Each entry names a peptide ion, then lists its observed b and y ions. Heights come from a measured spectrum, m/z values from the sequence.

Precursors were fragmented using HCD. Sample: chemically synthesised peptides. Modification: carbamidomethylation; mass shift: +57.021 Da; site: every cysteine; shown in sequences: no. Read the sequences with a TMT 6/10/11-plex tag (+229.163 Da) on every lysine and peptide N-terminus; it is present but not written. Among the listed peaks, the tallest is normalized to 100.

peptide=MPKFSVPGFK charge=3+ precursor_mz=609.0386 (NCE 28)
- (339.2128 19) y(4) 2+
- (361.2107 29) b(1)
- (376.2757 8) y(1)
- (388.7470 1) y(5) 2+
- (408.2643 5) b(3) 2+
- (481.7985 8) b(4) 2+
- (525.3145 51) b(5) 2+
- (574.8488 70) b(6) 2+
- (580.3656 13) y(3)
- (623.3751 1) b(7) 2+
- (651.8859 3) b(8) 2+
- (677.4184 100) y(4)
- (684.4262 2) y(8) 2+
- (725.4200 4) b(9) 2+
- (732.9526 64) y(9) 2+
- (776.4868 6) y(5)
- (863.5188 6) y(6)
- (962.5898 1) b(4)
- (1010.5872 3) y(7)
- (1049.6218 6) b(5)
- (1148.6902 10) b(6)

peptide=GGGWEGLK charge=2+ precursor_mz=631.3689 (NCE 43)
- (287.1917 34) b(1)
- (344.2131 26) b(2)
- (376.2757 100) y(1)
- (401.2346 63) b(3)
- (489.3598 19) y(2)
- (546.3813 69) y(3)
- (587.3139 41) b(4)
- (675.4238 22) y(4)
- (716.3565 55) b(5)
- (773.3780 48) b(6)
- (861.5032 5) y(5)
- (886.4620 14) b(7)
- (918.5247 4) y(6)
- (975.5461 6) y(7)

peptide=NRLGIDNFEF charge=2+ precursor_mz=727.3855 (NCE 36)
- (166.0863 9) y(1)
- (295.1288 1) y(2)
- (344.2131 2) b(1)
- (392.2556 3) b(5) 2+
- (449.7690 100) b(6) 2+
- (500.3142 5) b(2)
- (506.7905 40) b(7) 2+
- (580.3247 17) b(8) 2+
- (613.3983 1) b(3)
- (644.8460 29) b(9) 2+
- (670.4198 3) b(4)
- (783.5038 4) b(5)
- (898.5308 19) b(6)
- (1012.5737 17) b(7)
- (1110.5579 2) y(9)
- (1159.6421 3) b(8)
- (1288.6847 2) b(9)

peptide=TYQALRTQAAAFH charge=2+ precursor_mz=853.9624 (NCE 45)
- (156.0768 100) y(1)
- (303.1452 13) y(2)
- (331.2179 22) b(1)
- (374.1823 4) y(3)
- (481.7847 3) b(6) 2+
- (494.2812 14) b(2)
- (596.3378 4) b(8) 2+
- (622.3398 29) b(3)
- (631.8564 2) b(9) 2+
- (667.3749 2) b(10) 2+
- (693.3769 30) b(4)
- (806.4610 10) b(5)
- (1063.6097 2) b(7)

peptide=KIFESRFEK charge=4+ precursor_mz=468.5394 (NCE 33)
- (294.2177 8) b(1) 2+
- (326.6970 2) y(3) 2+
- (350.7597 10) b(2) 2+
- (376.2757 45) y(1)
- (404.7476 2) y(4) 2+
- (407.2570 19) b(6) 3+
- (424.2939 10) b(3) 2+
- (448.2636 100) y(5) 2+
- (456.2798 2) b(7) 3+
- (488.8152 74) b(4) 2+
- (499.2939 8) b(8) 3+
- (512.7849 3) y(6) 2+
- (532.3312 8) b(5) 2+
- (586.3191 10) y(7) 2+
- (642.8611 13) y(8) 2+
- (652.3867 13) y(3)

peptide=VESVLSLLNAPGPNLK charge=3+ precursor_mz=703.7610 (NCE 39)
- (329.2386 8) b(1)
- (350.7314 24) y(4) 2+
- (376.2757 68) y(1)
- (379.2421 14) y(5) 2+
- (427.7685 53) y(6) 2+
- (458.2812 8) b(2)
- (489.3598 28) y(2)
- (545.3132 18) b(3)
- (603.4027 17) y(3)
- (644.3817 54) b(4)
- (700.4555 23) y(4)
- (757.4657 73) b(5)
- (826.5009 50) y(14) 2+
- (844.4977 53) b(6)
- (854.5297 100) y(6)
- (957.5818 24) b(7)
- (1070.6659 7) b(8)
- (1184.7089 12) b(9)

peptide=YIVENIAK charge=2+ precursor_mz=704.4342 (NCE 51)
- (376.2757 18) y(1)
- (393.2336 100) b(1)
- (447.3128 18) y(2)
- (506.3176 50) b(2)
- (560.3969 4) y(3)
- (605.3860 22) b(3)
- (674.4398 4) y(4)
- (734.4286 21) b(4)
- (803.4824 4) y(5)
- (848.4716 9) b(5)
- (902.5508 1) y(6)
- (961.5556 1) b(6)

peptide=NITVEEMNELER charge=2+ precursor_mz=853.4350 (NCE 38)
- (175.1190 77) y(1)
- (304.1616 8) y(2)
- (344.2131 100) b(1)
- (417.2456 27) y(3)
- (457.2972 38) b(2)
- (546.2882 8) y(4)
- (558.3448 43) b(3)
- (657.4133 28) b(4)
- (660.3311 5) y(5)
- (786.4559 29) b(5)
- (791.3716 24) y(6)
- (915.4985 34) b(6)
- (920.4142 17) y(7)
- (1046.5389 14) b(7)
- (1049.4568 11) y(8)
- (1148.5253 7) y(9)
- (1160.5819 8) b(8)
- (1249.5729 18) y(10)
- (1289.6245 5) b(9)
- (1362.6570 7) y(11)

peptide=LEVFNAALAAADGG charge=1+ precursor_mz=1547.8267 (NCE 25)
- (343.2543 5) b(1)
- (461.1991 1) y(6)
- (472.2969 15) b(2)
- (571.3653 25) b(3)
- (574.2831 2) y(7)
- (645.3203 1) y(8)
- (718.4337 23) b(4)
- (832.4766 29) b(5)
- (903.5137 55) b(6)
- (974.5508 83) b(7)
- (977.4687 1) y(11)
- (1087.6349 100) b(8)
- (1158.6720 100) b(9)
- (1229.7091 78) b(10)
- (1300.7462 42) b(11)
- (1415.7732 71) b(12)
- (1472.7947 10) b(13)

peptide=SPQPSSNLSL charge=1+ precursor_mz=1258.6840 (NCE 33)
- (317.2022 45) b(1)
- (542.3136 100) b(3)
- (639.3663 4) b(4)
- (717.3777 49) y(7)
- (726.3984 18) b(5)
- (813.4304 15) b(6)
- (927.4733 42) b(7)
- (942.4891 42) y(9)
- (1040.5574 25) b(8)
- (1127.5895 17) b(9)

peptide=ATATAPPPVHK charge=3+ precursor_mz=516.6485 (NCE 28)
- (257.1710 16) y(2) 2+
- (301.2073 3) b(1)
- (355.2315 9) y(4) 2+
- (376.2757 12) y(1)
- (403.7579 36) y(5) 2+
- (452.2843 57) y(6) 2+
- (473.2921 4) b(3)
- (513.3347 28) y(2)
- (574.3398 24) b(4)
- (612.4031 10) y(3)
- (645.3769 100) b(5)
- (709.4558 44) y(4)
- (742.4297 4) b(6)
- (806.5086 30) y(5)
- (1035.6036 3) b(9)

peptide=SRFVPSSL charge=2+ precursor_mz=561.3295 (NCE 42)
- (132.1019 81) y(1)
- (219.1339 100) y(2)
- (306.1660 27) y(3)
- (317.2022 24) b(1)
- (360.2237 70) b(4) 2+
- (403.2187 92) y(4)
- (408.7501 51) b(5) 2+
- (452.2661 49) b(6) 2+
- (473.3033 49) b(2)
- (495.7821 46) b(7) 2+
- (502.2871 8) y(5)
- (620.3718 27) b(3)
- (719.4402 24) b(4)
- (805.4567 5) y(7)
- (903.5250 5) b(6)

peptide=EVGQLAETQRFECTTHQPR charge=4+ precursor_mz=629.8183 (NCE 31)
- (175.1190 8) y(1)
- (269.1483 8) y(4) 2+
- (272.1717 12) y(2)
- (319.6721 4) y(5) 2+
- (359.2128 4) b(1)
- (400.2303 8) y(3)
- (458.2812 12) b(2)
- (515.3027 17) b(3)
- (520.9160 4) y(12) 3+
- (537.2892 21) y(4)
- (563.9302 8) y(13) 3+
- (587.6093 17) y(14) 3+
- (625.3040 42) y(15) 3+
- (638.3369 12) y(5)
- (643.3613 100) b(4)
- (730.3466 12) y(11) 2+
- (739.3846 8) y(6)
- (749.0338 4) b(17) 3+
- (756.4453 29) b(5)
- (780.8704 33) y(12) 2+
- (781.3848 33) b(18) 3+
- (809.4254 17) b(12) 2+
- (827.4824 8) b(6)
- (845.3917 75) y(13) 2+
- (880.9103 92) y(14) 2+
- (889.4407 8) b(13) 2+
- (937.4523 21) y(15) 2+
- (956.5250 8) b(7)
- (990.4883 8) b(15) 2+